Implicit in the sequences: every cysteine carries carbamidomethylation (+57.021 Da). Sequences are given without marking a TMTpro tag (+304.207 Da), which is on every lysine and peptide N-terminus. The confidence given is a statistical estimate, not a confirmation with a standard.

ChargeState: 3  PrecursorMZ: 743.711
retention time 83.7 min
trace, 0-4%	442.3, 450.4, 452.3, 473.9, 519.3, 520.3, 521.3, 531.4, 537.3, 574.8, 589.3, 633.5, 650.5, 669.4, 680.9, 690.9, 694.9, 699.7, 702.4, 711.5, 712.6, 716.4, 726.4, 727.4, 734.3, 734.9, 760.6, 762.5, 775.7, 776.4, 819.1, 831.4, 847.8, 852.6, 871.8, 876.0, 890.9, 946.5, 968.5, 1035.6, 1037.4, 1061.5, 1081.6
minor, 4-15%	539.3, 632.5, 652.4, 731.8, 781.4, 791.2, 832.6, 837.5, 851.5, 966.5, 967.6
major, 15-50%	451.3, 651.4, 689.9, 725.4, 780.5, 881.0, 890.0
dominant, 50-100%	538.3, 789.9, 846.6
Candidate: HFLEDN(deam)SDDAELSK
Certainty: 98%
PTMs: deamidation on N6
Elemental formula: C84[13C]14H151N19[15N]4O35
Theoretical neutral mass: 2228.1094 Da
Share of listed intensity explained: 85%
Bond coverage: 10 of 13
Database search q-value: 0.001
Assignments: 451.3 [y1], 538.3 [y2], 651.4 [y3], 780.5 [y4], 851.5 [y5], 966.5 [y6], 702.4 [b3], 831.4 [b4], 946.5 [b5], 473.9 [b5^2], 531.4 [b6^2], 632.5 [b8^2], 689.9 [b9^2], 725.4 [b10^2], 789.9 [b11^2], 846.6 [b12^2], 890.0 [b13^2], 520.3 [y2-18], 881.0 [b13-18^2], 452.3 [y1+i], 521.3 [y2-18+i], 539.3 [y2+i], 652.4 [y3+i], 781.4 [y4+i], 852.6 [y5+i]

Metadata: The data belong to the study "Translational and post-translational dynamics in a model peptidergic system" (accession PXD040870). The sample originates from Rattus norvegicus. Peptides were generated by digestion with trypsin. Peptides were fragmented with CID and the spectra were recorded on Orbitrap Fusion Lumos. Fragment masses are of low resolution, good to about 0.5 m/z.